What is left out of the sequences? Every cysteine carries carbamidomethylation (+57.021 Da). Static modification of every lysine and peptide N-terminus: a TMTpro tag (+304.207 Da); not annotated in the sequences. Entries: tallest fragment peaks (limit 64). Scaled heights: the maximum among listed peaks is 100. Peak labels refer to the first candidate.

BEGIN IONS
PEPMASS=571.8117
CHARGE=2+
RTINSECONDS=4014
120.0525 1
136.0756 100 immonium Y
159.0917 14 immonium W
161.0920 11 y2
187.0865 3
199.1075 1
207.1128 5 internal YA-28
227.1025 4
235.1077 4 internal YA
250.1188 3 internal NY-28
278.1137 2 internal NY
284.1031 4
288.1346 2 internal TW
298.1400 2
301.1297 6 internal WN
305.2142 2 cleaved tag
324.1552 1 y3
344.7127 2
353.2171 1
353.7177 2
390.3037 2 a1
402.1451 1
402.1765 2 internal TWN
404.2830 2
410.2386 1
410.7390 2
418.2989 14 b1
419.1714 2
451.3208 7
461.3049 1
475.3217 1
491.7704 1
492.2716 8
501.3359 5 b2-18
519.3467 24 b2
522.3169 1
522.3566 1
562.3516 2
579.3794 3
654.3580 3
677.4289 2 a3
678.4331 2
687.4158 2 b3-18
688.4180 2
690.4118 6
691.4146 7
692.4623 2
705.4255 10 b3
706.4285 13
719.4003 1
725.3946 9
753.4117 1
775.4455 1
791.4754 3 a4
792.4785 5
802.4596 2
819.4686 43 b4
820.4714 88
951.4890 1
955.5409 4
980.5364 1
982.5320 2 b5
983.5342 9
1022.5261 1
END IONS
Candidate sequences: {"LTWNYAA": "very likely"}
PTMs: only the fixed ones
Formula: C48[13C]7H80N10[15N]2O14
Theoretical neutral mass: 1141.6092 Da
Precursor mass error: -0.4 ppm
Explained intensity: 54%
Cleavages seen: 5 of 6
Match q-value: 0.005
Protein's organism: Mus musculus
Precursor neutral mass: 1141.609 Da

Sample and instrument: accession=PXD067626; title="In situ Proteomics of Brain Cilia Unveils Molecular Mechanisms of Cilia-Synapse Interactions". Species of origin: Mus musculus. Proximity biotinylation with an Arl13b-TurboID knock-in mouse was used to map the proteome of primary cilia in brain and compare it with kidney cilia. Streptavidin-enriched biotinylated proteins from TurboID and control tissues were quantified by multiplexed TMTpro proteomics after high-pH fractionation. Recorded for this sample: extract: streptavidin-enriched biotinylated proteins; fraction: fraction 8. Digestion enzyme: trypsin. Fragmentation by HCD.